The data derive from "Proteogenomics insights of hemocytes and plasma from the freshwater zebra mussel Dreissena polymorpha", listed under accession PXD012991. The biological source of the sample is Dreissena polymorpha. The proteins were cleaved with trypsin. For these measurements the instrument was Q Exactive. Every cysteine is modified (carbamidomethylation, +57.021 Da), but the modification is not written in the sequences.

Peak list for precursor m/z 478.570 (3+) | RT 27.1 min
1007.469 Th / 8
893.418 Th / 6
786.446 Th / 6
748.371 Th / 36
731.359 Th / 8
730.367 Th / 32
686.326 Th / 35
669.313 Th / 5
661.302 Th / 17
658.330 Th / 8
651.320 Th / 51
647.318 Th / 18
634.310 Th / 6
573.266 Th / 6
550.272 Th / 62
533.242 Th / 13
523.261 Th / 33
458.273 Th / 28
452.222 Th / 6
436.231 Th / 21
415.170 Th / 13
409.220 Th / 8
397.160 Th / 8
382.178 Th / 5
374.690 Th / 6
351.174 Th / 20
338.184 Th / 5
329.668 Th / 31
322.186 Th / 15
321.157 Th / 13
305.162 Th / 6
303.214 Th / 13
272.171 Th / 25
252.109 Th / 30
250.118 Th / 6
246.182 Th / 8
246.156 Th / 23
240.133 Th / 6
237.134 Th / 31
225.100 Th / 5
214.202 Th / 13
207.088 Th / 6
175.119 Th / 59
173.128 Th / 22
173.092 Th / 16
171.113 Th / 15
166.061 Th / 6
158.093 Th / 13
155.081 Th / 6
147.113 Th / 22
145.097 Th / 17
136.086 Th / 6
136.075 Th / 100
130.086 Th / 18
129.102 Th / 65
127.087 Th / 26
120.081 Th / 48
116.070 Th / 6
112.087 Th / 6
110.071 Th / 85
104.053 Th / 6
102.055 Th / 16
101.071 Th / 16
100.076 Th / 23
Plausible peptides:
  ATVHNYPTNNFR (prob. 99%)
Mods: none
Elemental formula: C63H92N20O19
Explained intensity: 60%
Bond coverage: 9 of 11
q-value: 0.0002
Protein match: RRM domain-containing protein (DPMN_105258, A0A9D4H975)
Residues: 241-252
Taxon: Dreissena polymorpha
Neutral mass: 1432.688 Da
Stretches of unproven order: A1-T2, V3-H4
Matched peaks:
- 136.075: Imm-Y
- 110.071: Imm-H
- 550.272: y4
- 175.119: y1
- 651.320: y5
- 120.081: Imm-F
- 748.371: y6
- 686.326: b6
- 523.261: b5
- 730.367: y6-H2O
- 237.134: int. VH
- 252.109: int. HN
- 436.231: y3
- 145.097: a2
- 173.092: b2
- 322.186: y2
- 533.242: y4-NH3
- 158.093: y1-NH3
- 415.170: int. HNY
- 409.220: b4
- 658.330: a6
- 1007.469: y8-H2O
- 452.222: int. TVHN
- 155.081: b2-H2O
- 112.087: Imm-R-NH3
- 893.418: y7-H2O
- 305.162: y2-NH3
- 374.690: y6++
- 338.184: int. TVH